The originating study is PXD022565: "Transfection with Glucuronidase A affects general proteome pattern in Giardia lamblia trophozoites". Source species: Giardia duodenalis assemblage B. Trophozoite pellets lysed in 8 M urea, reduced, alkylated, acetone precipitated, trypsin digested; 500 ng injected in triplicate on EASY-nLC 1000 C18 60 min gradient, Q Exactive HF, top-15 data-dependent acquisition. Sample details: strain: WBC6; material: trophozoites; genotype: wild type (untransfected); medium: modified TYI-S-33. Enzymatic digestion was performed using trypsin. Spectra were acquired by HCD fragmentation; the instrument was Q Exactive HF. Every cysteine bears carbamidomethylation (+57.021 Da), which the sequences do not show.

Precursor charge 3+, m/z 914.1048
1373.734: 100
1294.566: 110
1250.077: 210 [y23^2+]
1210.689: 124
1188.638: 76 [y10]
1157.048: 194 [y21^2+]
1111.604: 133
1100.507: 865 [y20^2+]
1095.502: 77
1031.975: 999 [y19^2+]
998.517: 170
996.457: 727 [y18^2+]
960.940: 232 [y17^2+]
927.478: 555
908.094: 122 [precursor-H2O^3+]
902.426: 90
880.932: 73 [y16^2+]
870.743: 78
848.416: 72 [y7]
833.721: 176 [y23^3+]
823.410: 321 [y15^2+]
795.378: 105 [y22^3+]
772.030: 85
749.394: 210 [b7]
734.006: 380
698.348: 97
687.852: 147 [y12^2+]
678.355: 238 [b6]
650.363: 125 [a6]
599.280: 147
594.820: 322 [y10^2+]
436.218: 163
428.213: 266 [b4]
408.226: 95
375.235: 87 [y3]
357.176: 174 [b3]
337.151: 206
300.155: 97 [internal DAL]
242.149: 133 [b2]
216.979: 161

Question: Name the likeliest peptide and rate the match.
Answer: LQDALHAACDAAEADALRTENESLR
Est. probability: 0.99
Next best: none in contention